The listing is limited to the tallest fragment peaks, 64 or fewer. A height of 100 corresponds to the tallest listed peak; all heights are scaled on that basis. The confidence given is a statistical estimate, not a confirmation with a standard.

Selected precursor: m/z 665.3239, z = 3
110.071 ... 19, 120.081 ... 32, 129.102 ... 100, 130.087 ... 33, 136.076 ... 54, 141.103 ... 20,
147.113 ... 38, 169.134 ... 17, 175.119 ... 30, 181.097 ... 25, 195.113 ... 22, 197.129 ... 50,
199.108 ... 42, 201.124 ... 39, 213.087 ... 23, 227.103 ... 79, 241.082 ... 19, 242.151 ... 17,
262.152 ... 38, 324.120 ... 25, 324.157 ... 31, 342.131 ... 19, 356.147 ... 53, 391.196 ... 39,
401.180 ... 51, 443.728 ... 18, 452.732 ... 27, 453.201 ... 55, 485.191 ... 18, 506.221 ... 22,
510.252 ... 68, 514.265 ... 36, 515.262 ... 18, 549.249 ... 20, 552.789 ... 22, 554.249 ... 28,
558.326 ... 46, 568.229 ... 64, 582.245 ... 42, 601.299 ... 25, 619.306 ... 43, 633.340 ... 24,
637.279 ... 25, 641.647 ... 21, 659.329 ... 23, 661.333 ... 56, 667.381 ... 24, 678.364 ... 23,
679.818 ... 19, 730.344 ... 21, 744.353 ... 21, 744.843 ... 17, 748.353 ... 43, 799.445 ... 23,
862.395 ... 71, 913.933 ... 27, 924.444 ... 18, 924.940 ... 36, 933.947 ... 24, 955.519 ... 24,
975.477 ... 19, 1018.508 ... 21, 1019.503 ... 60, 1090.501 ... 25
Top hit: REDIFKDDLNELDESR [good, 90%]
Chemical formula: C83H132N24O33; Precursor mass error: +5.5 ppm; Matched intensity: 34%; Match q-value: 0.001; Protein match: Tubulin gamma-1 chain (gammaTub23C, P23257); Protein positions: 415-430; Precursor neutral mass: 1992.950 Da; Residues whose order the peaks leave open: R1-D3, K6-D7
Matched peaks: 175.119 [y1]; 262.152 [y2]; 391.196 [y3]; 506.221 [y4]; 619.306 [y5]; 748.353 [y6]; 862.395 [y7]; 975.477 [y8]; 1090.501 [y9]; 401.180 [b3]; 514.265 [b4]; 661.333 [b5]; 452.732 [b7++]; 510.252 [b8++]; 601.299 [y5-H2O]; 730.344 [y6-H2O]; 443.728 [b7-H2O++]; 679.818 [b11-NH3++]; 633.340 [a5]; 659.329 [parent-H2O+++]; 120.081 [Imm-F]

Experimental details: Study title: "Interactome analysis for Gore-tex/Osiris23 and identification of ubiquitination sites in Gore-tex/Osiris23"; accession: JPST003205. This sample is of Drosophila melanogaster origin. The sample: strain: Schneider 2 (S2) cells; material: cultured cells; medium: Sf-900II serum-free medium. Proteolysis was carried out with trypsin.